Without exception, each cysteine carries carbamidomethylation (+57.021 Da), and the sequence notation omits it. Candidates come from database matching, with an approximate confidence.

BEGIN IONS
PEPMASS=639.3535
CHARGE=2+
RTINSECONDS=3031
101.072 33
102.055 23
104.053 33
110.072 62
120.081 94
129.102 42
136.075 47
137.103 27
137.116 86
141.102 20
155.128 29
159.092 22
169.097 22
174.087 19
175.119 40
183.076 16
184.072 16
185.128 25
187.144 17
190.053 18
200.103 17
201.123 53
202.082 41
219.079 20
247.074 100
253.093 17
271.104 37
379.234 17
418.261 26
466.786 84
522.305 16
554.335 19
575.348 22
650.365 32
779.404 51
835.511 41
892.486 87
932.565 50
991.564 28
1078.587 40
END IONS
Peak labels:
ion	m/z
y1+ +K[Label:13C(6)15N(2)]	155.128
y5+	554.335
y8+ +PAI	835.511
y8++	418.261
y9+ +P	932.565
y9++	466.786
b2+ +MD	247.074
y1-H2O+	137.116
a2+	219.079
PPAI internal	379.234
immonium M	104.053
Candidate: MDVPPAILATNK[Label:13C(6)15N(2)], medium
Measured neutral mass: 1276.692 Da

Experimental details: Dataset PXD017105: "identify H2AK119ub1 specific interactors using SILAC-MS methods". Sample species: Homo sapiens. Experimental condition: strain: HEK293T; material: nuclear extract pull-down; extract: mononucleosome pull-down, in-gel digest; bait: H2AK119ub1 mononucleosome and unmodified H2A mononucleosome mixed. Cleaved with trypsin. Instrument = Q Exactive; fragmentation = HCD.